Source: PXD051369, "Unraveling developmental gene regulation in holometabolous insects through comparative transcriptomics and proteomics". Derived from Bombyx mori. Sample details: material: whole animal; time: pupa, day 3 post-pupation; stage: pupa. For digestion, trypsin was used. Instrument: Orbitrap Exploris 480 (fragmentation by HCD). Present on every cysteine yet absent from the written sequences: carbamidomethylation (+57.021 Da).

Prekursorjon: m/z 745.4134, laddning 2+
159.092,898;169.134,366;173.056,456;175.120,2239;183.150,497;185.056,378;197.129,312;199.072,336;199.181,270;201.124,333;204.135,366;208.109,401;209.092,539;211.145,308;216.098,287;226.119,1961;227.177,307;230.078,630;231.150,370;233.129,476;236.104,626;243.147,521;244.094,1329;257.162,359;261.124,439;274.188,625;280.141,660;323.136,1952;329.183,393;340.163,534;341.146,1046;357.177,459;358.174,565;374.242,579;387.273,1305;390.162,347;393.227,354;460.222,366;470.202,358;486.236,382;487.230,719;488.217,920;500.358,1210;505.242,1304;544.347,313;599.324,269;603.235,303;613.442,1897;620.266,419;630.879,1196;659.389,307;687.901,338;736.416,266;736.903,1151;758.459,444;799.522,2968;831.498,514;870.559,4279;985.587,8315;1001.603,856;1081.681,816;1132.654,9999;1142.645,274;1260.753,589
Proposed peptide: DNKFDAWLIIVR
Match confidence: confident
Chemical formula: C70H108N18O18
Calculated mass: 1488.8089 Da
Error: +2.2 ppm
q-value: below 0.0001
Protein: Hemocytin (P98092)
Protein's organism: Bombyx mori
Precursor neutral mass: 1488.812 Da
Residues whose order the peaks leave open: none
Explained peaks:
175.120,y1
274.188,y2
387.273,y3
500.358,y4
613.442,y5
799.522,y6
870.559,y7
985.587,y8
1132.654,y9
1260.753,y10
630.879,y10^2+
687.901,y11^2+
230.078,b2
358.174,b3
505.242,b4
620.266,b5
257.162,y2-NH3
340.163,b3-H2O
341.146,b3-NH3
487.230,b4-H2O
488.217,b4-NH3
736.416,precursor-H2O^2+
736.903,precursor-NH3^2+
199.181,int LI-CO
227.177,int LI
243.147,int NK
486.236,int DAWL
159.092,Imm-W